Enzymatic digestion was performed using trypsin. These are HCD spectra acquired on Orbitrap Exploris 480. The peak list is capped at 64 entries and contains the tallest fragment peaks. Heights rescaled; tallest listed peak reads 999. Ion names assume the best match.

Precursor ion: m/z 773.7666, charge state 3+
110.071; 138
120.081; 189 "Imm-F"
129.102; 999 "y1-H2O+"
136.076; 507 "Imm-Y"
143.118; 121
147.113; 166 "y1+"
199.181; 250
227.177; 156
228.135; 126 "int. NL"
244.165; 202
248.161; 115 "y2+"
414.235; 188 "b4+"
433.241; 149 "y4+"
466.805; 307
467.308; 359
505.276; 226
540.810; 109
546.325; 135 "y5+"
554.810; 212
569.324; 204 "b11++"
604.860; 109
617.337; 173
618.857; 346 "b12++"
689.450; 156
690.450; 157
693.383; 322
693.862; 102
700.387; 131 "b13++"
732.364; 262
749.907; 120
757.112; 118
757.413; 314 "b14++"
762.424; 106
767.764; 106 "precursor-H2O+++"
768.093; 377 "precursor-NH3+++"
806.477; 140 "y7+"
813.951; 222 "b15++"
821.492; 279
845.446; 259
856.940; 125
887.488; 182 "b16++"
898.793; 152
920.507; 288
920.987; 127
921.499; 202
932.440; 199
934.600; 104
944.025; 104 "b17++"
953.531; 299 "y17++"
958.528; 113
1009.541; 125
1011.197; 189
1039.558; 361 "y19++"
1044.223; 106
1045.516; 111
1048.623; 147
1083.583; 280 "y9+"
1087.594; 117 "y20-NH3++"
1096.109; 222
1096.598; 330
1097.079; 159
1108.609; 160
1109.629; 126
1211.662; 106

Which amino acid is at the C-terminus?
Lysine [K].

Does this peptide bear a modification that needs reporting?
No modification to report.

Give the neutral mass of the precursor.
2318.278 Da [(m/z − 1.00728) × 3].

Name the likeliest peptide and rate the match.
KLGDKRPAAEAVYNLFINATK, probability 99%

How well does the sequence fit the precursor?
The calculated value is m/z 773.7655, and the resulting error is +1.4 ppm.